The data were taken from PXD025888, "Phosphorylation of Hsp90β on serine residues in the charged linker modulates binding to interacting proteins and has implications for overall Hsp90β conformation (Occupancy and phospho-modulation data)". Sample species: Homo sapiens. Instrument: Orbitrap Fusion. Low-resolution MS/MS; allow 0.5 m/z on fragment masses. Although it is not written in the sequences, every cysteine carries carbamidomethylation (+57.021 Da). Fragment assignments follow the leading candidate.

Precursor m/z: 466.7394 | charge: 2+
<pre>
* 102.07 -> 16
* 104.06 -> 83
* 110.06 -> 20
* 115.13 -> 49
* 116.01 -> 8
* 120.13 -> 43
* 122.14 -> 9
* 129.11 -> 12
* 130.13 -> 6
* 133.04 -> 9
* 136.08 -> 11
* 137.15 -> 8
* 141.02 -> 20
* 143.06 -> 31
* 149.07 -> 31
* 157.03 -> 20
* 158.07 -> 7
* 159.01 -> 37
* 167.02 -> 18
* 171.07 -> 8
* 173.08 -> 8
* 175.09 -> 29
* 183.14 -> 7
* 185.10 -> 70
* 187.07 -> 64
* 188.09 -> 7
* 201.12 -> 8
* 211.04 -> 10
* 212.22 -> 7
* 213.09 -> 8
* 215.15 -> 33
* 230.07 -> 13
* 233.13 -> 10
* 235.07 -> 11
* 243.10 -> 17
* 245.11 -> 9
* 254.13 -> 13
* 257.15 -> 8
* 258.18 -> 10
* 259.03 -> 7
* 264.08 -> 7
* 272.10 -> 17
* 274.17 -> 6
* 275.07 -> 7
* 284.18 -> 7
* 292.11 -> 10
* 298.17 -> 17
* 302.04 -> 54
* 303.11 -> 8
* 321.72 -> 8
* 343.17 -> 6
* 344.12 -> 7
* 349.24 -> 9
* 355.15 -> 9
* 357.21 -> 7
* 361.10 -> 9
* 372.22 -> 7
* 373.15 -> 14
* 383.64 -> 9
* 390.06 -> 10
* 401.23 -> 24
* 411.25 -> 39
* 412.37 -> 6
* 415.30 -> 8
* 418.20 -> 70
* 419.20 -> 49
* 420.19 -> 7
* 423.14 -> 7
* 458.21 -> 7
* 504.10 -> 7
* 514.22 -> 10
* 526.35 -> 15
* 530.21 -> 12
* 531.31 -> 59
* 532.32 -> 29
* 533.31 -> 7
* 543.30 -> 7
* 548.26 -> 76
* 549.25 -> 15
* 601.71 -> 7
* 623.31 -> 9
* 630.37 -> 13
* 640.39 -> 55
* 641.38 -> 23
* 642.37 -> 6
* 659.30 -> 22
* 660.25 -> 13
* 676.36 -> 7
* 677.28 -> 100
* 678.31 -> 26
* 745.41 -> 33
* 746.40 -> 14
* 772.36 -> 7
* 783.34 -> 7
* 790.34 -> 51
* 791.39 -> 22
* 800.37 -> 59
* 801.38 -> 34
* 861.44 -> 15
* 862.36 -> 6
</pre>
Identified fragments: 185.10: y_1, 272.10: y_2, 548.26: y_4, 677.28: y_5, 790.34: y_6, 861.44: y_7, 143.06: b_2, 514.22: b_5, 254.13: y_2-H2O, 401.23: y_3-H2O, 530.21: y_4-H2O, 659.30: y_5-H2O, 772.36: y_6-H2O, 115.13: a_2, 357.21: a_4, 120.13: F immonium, 549.25: y_4 isotope, 678.31: y_5 isotope, 791.39: y_6 isotope, 862.36: y_7 isotope
Peptide matches: {"AALEEFSR[Label:13C(6)15N(4)]": "99%"}
Chemical formula: C34[13C]6H63N7[15N]4O14 | Calculated monoisotopic mass: 931.4639 Da | Mass error: +0.4 ppm